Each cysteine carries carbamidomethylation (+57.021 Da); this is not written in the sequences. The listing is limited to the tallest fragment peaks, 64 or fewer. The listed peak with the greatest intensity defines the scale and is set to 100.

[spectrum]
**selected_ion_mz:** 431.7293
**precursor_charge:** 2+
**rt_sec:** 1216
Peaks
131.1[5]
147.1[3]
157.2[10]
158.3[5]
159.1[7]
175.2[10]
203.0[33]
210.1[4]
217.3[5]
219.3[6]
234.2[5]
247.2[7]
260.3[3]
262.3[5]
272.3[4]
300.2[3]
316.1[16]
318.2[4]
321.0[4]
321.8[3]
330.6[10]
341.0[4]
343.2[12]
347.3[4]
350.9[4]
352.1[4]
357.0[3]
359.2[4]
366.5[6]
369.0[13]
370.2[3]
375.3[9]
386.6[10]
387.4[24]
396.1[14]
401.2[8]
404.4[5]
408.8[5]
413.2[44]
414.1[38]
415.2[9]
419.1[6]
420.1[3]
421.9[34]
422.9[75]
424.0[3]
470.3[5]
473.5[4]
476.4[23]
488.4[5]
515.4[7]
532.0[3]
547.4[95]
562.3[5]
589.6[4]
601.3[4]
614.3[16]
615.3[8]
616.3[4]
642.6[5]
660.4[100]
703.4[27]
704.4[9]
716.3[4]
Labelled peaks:
147.1,y1
175.2,a2
203.0,b2
262.3,y2
316.1,b3
375.3,y3
387.4,b4
422.9,precursor-H2O²⁺
470.3,b5-H2O
476.4,y4
488.4,b5
547.4,y5
601.3,b6
660.4,y6
716.3,b7
Best hit: SDIATIDK [near certain]
Molecular formula: C36H63N9O15
Precursor mass error: -0.4 ppm
Matched intensity: 50%
Backbone bonds with an ion: 6 of 7
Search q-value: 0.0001
Observed mass: 861.444 Da

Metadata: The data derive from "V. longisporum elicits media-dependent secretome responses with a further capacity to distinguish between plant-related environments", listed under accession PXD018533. The sample comes from Verticillium longisporum. The sample: strain: Vl43; material: culture supernatant (exoproteome); medium: simulated xylem medium; time: 4 days in test medium after 4 days pre-culture. Digestion was done with trypsin. Fragment spectra were generated by CID and measured on LTQ Orbitrap Velos. MS2 resolution: low (0.5 m/z tolerance).